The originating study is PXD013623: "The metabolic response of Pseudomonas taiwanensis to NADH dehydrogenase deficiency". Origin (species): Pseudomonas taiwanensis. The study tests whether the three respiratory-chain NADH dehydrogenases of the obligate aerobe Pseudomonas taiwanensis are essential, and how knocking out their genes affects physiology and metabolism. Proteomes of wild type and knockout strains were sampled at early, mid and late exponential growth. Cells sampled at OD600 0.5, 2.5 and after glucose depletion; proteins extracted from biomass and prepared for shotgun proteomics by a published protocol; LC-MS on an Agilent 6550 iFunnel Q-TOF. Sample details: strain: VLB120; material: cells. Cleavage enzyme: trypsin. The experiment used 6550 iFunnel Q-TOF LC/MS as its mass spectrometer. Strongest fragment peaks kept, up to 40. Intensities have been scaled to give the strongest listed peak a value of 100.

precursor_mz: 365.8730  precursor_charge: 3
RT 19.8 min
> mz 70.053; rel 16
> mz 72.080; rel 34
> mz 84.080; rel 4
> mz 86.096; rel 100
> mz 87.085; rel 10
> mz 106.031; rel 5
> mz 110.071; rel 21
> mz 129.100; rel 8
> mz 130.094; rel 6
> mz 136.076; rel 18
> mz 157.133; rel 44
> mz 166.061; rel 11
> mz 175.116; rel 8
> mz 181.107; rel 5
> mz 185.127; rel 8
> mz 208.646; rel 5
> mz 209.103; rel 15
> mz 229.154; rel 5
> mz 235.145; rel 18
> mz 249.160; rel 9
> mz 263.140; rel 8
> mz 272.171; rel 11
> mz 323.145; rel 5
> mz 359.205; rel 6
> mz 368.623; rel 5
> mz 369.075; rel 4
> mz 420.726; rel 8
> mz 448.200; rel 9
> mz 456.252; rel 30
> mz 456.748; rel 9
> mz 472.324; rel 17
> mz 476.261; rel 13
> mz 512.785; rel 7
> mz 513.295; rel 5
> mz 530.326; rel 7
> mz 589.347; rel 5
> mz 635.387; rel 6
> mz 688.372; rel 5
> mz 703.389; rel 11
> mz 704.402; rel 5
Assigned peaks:
- 175.116: y1 +R
- 272.171: y2 +P
- 476.261: y4 +GF
- 589.347: y5 +L
- 703.389: y6 +N
- 420.726: y7^2+ +H
- 456.252: y8^2+ +A
- 512.785: y9^2+ +L
- 185.127: b2 +AL
- 157.133: a2
- 181.107: int. AH-CO
- 209.103: int. AH
- 323.145: int. AHN
- 86.096: immonium L/I
- 110.071: immonium H
Ranking: {"ALAHNLGFPR": 0.99}
Error: -1.2 ppm
Backbone bonds with an ion: 8 of 9
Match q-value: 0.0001
From protein: 5-methyltetrahydropteroyltriglutamate--homocysteine methyltransferase (metE, A0ABR6VC19)
Position in protein: 2-11
Species: Pseudomonas taiwanensis
Observed mass: 1094.597 Da